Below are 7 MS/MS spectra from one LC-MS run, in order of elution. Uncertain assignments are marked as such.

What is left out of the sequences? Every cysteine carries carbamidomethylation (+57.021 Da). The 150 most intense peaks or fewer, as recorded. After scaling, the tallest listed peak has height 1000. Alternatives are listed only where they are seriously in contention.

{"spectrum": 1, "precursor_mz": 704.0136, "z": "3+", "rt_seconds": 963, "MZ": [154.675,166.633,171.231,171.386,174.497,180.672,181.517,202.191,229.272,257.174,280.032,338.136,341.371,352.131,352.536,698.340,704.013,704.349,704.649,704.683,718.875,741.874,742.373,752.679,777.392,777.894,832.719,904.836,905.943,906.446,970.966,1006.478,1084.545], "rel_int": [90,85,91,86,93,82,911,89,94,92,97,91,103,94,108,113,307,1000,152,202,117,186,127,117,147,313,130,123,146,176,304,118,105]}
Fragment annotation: 1084.545 = y13 | 741.874 = y17^2 | 777.392 = y18^2 +A | 905.943 = y20^2 +EQ | 698.340 = precursor-17^3 | 704.013 = precursor^3 | 742.373 = y17^2 isotope | 906.446 = y20^2 isotope
First choice: VAEEQAQAQAAAGGGAGPEGGRK [tentative]
Precursor neutral mass: 2109.019 Da

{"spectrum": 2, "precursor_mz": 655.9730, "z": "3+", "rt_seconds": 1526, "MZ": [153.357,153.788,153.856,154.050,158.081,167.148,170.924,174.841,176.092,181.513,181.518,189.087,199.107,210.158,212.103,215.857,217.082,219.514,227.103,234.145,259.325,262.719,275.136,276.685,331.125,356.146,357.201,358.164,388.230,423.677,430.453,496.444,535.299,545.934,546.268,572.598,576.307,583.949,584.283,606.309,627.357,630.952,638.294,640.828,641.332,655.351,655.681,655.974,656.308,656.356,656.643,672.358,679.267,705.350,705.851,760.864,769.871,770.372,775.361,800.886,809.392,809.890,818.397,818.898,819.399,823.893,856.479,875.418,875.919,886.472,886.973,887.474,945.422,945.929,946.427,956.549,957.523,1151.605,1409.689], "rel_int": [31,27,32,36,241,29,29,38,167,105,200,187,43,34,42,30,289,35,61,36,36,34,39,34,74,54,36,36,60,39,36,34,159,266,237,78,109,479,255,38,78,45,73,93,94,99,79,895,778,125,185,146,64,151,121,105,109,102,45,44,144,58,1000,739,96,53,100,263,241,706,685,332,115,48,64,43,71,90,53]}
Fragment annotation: 388.230 = y4 | 535.299 = y5 +F | 672.358 = y6 +H | 856.479 = y8 +AL | 957.523 = y9 +T | 1151.605 = y11 +GH | 576.307 = y11^2 | 640.828 = y12^2 +E | 1409.689 = y13 +E | 705.350 = y13^2 | 769.871 = y14^2 +E | 818.397 = y15^2 +P | 545.934 = y15^3 | 875.418 = y16^2 +N | 583.949 = y16^3 | 217.082 = b2 +SE | 331.125 = b3 +N | 760.864 = y14-18^2 | 809.392 = y15-18^2 | 189.087 = a2 | 655.974 = precursor^3 | 199.107 = internal PE-28 | 212.103 = internal NP | 227.103 = internal PE | 356.146 = internal PEE | 679.267 = internal PEEEGH | 546.268 = y15^3 isotope | 584.283 = y16^3 isotope | 641.332 = y12^2 isotope | 656.308 = precursor^3 isotope | 656.643 = precursor^3 2nd isotope | 705.851 = y13^2 isotope | 770.372 = y14^2 isotope | 809.890 = y15-18^2 isotope | 818.898 = y15^2 isotope | 819.399 = y15^2 2nd isotope | 875.919 = y16^2 isotope
First choice: SENPEEEGHTALHFAAAR [firm]
Mods: none; Error: -0.3 ppm; Bond coverage: 11 of 17; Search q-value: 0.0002; Protein: Flagellar associated protein (CHLRE_14g614850v5, A0A2K3CXH6); Precursor neutral mass: 1964.897 Da; Residues whose order the peaks leave open: S1-E2, G8-H9, A11-L12, A15-R18

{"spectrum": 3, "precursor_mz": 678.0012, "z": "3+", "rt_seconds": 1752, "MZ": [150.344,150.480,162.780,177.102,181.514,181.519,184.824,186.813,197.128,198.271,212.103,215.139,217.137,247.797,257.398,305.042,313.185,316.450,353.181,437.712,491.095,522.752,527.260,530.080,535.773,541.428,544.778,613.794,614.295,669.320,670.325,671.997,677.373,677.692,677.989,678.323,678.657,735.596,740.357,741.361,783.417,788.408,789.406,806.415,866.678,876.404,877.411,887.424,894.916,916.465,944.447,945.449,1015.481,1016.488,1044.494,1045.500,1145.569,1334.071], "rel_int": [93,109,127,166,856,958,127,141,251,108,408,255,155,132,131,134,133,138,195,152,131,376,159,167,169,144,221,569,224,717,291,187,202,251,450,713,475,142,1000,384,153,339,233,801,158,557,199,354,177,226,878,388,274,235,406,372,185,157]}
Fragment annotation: 669.320 = y6 | 740.357 = y7 +A | 887.424 = y8 +F | 944.447 = y9 +G | 1015.481 = y10 +A | 613.794 = y12^2 +PN | 806.415 = b7 | 544.778 = b10^2 +PNA | 1145.569 = b11 +G | 353.181 = b3-18 | 788.408 = b7-18 | 535.773 = b10-18^2 | 215.139 = a2 | 671.997 = precursor-18^3 | 212.103 = internal PN | 614.295 = y12^2 isotope | 670.325 = y6 isotope | 741.361 = y7 isotope | 789.406 = b7-18 isotope | 945.449 = y9 isotope | 1016.488 = y10 isotope
First choice: EIQLHGQPNAGFAGQSSYK [good]
Mods: none; Error: +0.4 ppm; Bond coverage: 6 of 18; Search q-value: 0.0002; Protein: Uncharacterized protein (CHLRE_14g613550v5, A0A2K3CXE3); Precursor neutral mass: 2030.982 Da; Residues whose order the peaks leave open: E1-Q7, P8-N9, G14-K19

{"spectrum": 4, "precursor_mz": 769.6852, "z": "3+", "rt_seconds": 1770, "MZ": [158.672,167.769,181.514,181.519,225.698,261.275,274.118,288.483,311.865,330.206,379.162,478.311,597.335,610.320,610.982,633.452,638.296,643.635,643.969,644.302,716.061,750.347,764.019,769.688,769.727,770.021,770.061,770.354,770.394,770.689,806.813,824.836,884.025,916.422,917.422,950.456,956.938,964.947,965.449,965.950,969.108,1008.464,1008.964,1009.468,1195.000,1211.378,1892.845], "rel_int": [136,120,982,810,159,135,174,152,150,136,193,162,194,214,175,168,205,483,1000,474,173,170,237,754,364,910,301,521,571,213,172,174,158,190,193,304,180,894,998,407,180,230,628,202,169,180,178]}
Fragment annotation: 610.320 = y6 | 950.456 = y9 +PEN | 916.422 = y16^2 | 964.947 = y17^2 +P | 1008.464 = y18^2 +S | 379.162 = b4 | 274.118 = b3-18 | 769.688 = precursor^3 | 770.021 = precursor^3 isotope | 770.354 = precursor^3 2nd isotope | 770.689 = precursor^3 3rd isotope | 965.449 = y17^2 isotope | 965.950 = y17^2 2nd isotope
First choice: GSFSPPNYNHQQPENTTGFGK [good]
Mods: none; Error: -0.6 ppm; Bond coverage: 5 of 20; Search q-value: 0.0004; Protein: Uncharacterized protein (CHLRE_03g171800v5, A8IEJ6); Precursor neutral mass: 2306.034 Da; Residues whose order the peaks leave open: G1-F3, P6-Q12, P13-N15, T16-K21

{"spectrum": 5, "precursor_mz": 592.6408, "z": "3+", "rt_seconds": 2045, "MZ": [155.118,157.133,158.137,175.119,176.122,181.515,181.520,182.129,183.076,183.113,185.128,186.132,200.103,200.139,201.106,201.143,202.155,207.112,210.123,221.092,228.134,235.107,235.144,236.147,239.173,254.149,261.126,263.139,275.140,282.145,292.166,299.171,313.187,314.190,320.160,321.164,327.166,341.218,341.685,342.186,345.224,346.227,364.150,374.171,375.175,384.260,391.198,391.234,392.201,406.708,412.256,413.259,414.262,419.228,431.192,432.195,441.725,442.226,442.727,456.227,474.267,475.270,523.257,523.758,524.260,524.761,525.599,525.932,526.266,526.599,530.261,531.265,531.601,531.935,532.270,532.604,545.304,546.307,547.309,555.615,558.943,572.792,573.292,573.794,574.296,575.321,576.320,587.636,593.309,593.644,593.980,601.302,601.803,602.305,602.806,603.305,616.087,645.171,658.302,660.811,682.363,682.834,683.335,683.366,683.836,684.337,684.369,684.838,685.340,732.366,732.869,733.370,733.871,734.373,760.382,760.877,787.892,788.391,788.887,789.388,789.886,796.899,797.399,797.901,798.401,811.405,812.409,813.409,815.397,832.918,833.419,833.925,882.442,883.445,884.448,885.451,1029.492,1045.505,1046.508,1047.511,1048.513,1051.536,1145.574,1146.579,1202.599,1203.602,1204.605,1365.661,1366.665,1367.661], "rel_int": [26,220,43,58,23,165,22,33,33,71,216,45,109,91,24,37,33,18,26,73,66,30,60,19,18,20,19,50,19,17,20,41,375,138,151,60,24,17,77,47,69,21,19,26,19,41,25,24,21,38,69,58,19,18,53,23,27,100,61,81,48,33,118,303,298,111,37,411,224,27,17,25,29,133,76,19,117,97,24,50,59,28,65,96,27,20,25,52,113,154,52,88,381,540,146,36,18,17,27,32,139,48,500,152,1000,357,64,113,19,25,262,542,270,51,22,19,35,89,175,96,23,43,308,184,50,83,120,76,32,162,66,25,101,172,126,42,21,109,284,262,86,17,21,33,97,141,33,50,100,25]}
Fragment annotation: 175.119 = y1 +R | 345.224 = y3 +AV | 474.267 = y4 +E | 545.304 = y5 +A | 682.363 = y6 +H | 341.685 = y6^2 | 811.405 = y7 +E | 882.442 = y8 +A | 441.725 = y8^2 | 1045.505 = y9 +Y | 523.257 = y9^2 | 572.792 = y10^2 +V | 601.302 = y11^2 +G | 682.834 = y12^2 +Y | 732.366 = y13^2 +V | 531.265 = y14^3 +Q | 185.128 = b2 +LA | 313.187 = b3 +Q | 412.256 = b4 +V | 575.321 = b5 +Y | 157.133 = a2 | 384.260 = a4 | 158.137 = a2 isotope | 186.132 = b2 isotope | 314.190 = b3 isotope | 342.186 = y6^2 isotope | 346.227 = y3 isotope | 531.601 = y14^3 isotope
First choice: LAQVYGVYAEHAEAVR [firm]
Mods: none; Error: +0.2 ppm; Bond coverage: 13 of 15; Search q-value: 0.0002; Precursor neutral mass: 1774.901 Da; Residues whose order the peaks leave open: L1-A2, A14-V15

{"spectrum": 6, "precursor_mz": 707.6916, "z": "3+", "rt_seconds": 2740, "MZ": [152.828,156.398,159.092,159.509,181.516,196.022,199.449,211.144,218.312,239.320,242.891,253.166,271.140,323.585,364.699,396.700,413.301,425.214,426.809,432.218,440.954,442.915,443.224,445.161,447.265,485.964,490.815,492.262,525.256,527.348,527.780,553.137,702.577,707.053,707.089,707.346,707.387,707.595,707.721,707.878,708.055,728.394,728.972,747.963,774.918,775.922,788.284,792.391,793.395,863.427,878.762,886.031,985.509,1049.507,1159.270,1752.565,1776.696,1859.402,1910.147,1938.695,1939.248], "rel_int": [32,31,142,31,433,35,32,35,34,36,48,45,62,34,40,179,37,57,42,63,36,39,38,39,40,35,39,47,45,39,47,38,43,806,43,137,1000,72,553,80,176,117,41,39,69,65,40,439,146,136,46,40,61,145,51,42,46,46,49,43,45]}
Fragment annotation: 792.391 = y8 | 396.700 = y8^2 | 863.427 = y9 +A | 432.218 = y9^2 | 1049.507 = y10 +W | 525.256 = y10^2 | 271.140 = b3 +AAQ | 443.224 = b5 +TA | 728.394 = y8-64 | 364.699 = y8-64^2 | 985.509 = y10-64 | 425.214 = b5-18 | 159.092 = immonium W | 793.395 = y8 isotope
First choice: AAQTALTVGSTAWAPM(ox)ATGTAK [tentative]
Precursor neutral mass: 2120.053 Da

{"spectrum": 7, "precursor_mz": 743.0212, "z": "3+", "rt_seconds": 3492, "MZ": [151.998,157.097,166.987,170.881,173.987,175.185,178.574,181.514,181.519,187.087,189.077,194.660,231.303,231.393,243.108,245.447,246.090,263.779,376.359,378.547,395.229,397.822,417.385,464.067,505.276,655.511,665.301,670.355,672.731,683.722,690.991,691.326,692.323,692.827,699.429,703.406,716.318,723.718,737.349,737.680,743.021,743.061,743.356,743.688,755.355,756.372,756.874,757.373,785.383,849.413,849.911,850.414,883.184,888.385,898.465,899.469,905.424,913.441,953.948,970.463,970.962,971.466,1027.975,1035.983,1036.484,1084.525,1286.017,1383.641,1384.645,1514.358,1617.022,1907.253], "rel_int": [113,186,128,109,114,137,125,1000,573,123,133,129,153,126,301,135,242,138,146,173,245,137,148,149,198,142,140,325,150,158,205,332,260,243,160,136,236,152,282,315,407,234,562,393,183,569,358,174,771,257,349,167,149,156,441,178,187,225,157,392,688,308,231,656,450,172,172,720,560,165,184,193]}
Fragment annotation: 395.229 = y3 +FTK | 670.355 = y5 +FQ | 785.383 = y6 +D | 898.465 = y7 +L | 1084.525 = y9 +GE | 1383.641 = y12 +PDS | 756.372 = y13^2 +K | 849.413 = y14^2 +W | 913.441 = y15^2 +Q | 970.463 = y16^2 +N | 1035.983 = y17^2 +M | 690.991 = y17^3 | 157.097 = b2 +GV | 716.318 = b6 | 665.301 = b12^2 | 505.276 = y4-18 | 737.349 = precursor-17^3 | 743.021 = precursor^3 | 691.326 = y17^3 isotope | 737.680 = precursor-17^3 isotope | 743.356 = precursor^3 isotope | 743.688 = precursor^3 2nd isotope | 756.874 = y13^2 isotope | 757.373 = y13^2 2nd isotope | 849.911 = y14^2 isotope | 850.414 = y14^2 2nd isotope | 899.469 = y7 isotope | 970.962 = y16^2 isotope | 971.466 = y16^2 2nd isotope | 1036.484 = y17^2 isotope | 1384.645 = y12 isotope
First choice: GVMNQWKPDSGELDFQFTK [firm]
Mods: none; Error: +0.1 ppm; Bond coverage: 11 of 18; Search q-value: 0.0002; Protein: Plastid lipid-associated protein/fibrillin conserved domain-containing protein (CHLRE_12g534250v5, A8IVP7); Precursor neutral mass: 2226.042 Da; Residues whose order the peaks leave open: G1-V2, P8-S10, G11-E12, F15-Q16, F17-K19

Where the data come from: The sample derives from Chlamydomonas reinhardtii. Deciliated cilia cross-linked in situ with 1 mM DSSO, acetone precipitated, reduced, alkylated, digested with trypsin/LysC, C18 desalted, fractionated by Superdex 30 size exclusion chromatography; Orbitrap Eclipse LC-MS with FAIMS at several compensation voltages. Proteins were proteolysed with trypsin. The mass spectrometer was Orbitrap Eclipse.